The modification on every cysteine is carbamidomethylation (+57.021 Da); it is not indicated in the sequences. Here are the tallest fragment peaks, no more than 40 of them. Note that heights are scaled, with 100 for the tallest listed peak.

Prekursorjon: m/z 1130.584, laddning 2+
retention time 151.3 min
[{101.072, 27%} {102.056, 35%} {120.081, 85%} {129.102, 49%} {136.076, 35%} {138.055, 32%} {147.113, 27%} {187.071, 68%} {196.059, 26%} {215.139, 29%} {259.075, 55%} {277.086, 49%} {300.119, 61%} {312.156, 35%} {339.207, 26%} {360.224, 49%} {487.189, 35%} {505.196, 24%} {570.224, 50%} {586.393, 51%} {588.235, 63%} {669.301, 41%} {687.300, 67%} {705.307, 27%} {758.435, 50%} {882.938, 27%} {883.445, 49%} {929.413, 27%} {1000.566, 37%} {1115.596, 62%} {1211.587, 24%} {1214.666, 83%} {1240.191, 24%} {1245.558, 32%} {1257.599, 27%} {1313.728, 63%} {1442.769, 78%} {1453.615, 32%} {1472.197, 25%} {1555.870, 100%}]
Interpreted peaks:
y14 1555.870
y11 1214.666
y13 1442.769
b6-H2O 687.300
b5-H2O 588.235
y12 1313.728
y10 1115.596
b2-H2O 259.075
y5 586.393
y7 758.435
b8-CH4SO 883.445
y3 360.224
y1-H2O 129.102
b2 277.086
y9 1000.566
b4-H2O 487.189
a1 102.056
y1 147.113
b6 705.307
b4 505.196
Putative peptide: EM[+15.9949]LDTVLEVVDELGDLLNVK
ID confidence: secure
Close rivals: none in contention
Modified residues: oxidation on M2
Molecular formula: C98H166N22O36S
Calculated mass: 2259.1556 Da
Matched intensity: 59%
Protein: Serine palmitoyltransferase 3 (Sptlc3, Q8BG54)
Residues: 511-530
Observed mass: 2259.153 Da
Order not shown by the fragments: E1-M2, L3-D4, T5-V6, E12-L13, G14-D15, N18-V19

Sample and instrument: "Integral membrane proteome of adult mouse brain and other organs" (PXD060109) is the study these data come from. The material is from Mus musculus. Experimental condition: genotype: wild type; material: bladder; extract: integral membrane fraction (carbonate-extracted); time: adult. The peptides come from proteins digested with trypsin.